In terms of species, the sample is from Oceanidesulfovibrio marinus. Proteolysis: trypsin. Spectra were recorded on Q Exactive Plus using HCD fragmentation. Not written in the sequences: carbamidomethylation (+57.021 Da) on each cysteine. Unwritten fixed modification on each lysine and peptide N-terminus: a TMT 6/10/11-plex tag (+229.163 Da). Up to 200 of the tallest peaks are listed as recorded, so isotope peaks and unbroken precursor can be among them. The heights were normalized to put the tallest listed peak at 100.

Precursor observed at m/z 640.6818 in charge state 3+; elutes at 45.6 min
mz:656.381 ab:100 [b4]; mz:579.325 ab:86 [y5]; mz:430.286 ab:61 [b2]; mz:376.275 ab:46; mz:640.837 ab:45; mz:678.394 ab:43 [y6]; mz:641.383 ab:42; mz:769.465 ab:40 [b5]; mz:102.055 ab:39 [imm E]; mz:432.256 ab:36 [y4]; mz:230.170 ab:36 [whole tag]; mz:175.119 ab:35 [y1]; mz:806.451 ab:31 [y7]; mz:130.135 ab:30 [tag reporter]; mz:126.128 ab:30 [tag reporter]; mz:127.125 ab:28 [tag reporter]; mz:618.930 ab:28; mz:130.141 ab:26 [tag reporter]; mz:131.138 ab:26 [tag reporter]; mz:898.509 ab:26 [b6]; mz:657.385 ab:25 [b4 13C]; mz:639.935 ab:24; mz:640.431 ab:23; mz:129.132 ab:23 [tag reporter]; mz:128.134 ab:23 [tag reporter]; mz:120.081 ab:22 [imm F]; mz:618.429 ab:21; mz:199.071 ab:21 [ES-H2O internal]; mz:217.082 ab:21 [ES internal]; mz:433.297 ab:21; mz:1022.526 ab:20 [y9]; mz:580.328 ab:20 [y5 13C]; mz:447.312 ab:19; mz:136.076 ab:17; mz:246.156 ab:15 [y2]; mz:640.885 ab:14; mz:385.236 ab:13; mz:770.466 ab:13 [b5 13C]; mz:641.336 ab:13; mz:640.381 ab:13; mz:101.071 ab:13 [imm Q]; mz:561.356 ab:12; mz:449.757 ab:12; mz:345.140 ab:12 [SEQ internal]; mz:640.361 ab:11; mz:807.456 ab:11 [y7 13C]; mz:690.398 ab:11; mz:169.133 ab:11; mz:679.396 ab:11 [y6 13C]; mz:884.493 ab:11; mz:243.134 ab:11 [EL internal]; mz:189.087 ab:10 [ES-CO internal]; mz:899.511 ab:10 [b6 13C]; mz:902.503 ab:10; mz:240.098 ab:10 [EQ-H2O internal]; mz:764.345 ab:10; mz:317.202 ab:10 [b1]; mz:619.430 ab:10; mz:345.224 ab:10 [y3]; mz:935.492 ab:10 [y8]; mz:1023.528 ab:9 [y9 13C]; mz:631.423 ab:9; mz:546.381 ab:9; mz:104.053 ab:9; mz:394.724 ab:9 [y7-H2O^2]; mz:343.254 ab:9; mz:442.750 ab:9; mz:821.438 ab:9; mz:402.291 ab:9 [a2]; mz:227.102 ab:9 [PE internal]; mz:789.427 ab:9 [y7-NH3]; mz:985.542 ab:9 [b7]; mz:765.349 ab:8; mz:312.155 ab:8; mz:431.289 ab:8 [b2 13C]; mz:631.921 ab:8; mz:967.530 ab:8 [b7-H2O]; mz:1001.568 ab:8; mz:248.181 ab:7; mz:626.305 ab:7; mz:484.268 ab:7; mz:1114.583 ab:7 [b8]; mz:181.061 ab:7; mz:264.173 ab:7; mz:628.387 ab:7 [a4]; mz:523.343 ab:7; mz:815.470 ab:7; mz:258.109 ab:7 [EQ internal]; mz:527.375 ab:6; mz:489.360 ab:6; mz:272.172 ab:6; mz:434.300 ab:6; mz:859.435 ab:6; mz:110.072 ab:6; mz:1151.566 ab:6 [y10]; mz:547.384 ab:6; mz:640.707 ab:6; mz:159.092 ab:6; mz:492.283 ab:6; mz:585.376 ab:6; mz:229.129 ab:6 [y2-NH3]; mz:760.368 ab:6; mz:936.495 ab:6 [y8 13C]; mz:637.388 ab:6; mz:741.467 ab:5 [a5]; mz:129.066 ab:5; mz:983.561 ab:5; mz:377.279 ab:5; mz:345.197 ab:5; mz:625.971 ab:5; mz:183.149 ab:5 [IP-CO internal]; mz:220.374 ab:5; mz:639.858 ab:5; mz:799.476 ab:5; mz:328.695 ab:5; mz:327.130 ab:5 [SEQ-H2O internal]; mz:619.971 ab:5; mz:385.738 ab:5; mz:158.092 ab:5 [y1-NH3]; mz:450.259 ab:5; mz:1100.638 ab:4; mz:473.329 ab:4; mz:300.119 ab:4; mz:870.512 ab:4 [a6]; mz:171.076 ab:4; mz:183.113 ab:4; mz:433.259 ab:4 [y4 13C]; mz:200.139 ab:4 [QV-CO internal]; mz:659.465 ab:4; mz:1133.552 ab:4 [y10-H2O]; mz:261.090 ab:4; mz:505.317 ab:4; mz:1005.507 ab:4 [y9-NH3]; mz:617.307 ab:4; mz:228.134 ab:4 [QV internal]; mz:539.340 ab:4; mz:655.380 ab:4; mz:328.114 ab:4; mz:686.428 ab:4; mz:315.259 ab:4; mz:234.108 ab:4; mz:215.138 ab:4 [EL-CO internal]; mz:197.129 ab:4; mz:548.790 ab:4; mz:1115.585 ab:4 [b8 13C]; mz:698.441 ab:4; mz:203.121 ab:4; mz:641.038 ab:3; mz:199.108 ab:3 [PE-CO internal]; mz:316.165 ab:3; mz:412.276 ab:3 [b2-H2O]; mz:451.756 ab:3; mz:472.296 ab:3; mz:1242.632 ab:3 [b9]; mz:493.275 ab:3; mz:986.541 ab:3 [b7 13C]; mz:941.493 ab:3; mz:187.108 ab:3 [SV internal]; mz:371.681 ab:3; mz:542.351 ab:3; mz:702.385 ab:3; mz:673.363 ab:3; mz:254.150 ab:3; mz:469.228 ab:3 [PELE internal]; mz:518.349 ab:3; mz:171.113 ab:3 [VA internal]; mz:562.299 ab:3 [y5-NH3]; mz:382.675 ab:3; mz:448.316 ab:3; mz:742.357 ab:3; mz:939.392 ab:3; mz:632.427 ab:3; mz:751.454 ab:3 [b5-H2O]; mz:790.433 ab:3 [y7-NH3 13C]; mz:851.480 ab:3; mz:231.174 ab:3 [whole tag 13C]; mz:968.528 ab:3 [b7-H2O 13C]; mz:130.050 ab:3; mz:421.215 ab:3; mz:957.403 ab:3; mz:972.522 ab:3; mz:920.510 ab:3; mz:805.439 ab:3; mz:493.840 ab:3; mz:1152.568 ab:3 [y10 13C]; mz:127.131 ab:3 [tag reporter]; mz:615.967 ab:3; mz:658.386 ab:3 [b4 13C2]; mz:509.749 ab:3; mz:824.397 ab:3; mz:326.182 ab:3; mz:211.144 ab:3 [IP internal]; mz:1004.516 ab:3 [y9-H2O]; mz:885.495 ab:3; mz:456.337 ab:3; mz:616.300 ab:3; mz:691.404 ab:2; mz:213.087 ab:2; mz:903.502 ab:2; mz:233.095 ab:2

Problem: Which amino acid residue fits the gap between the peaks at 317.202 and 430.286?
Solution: Peak-to-peak difference 113.084; matches leucine or isoleucine (L/I), residue mass 113.084.

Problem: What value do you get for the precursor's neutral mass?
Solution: The m/z less the proton mass (1.00728), all multiplied by 3, is 1919.024 Da.

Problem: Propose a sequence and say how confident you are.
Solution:
1. SIPELESEQVFSVAR (high)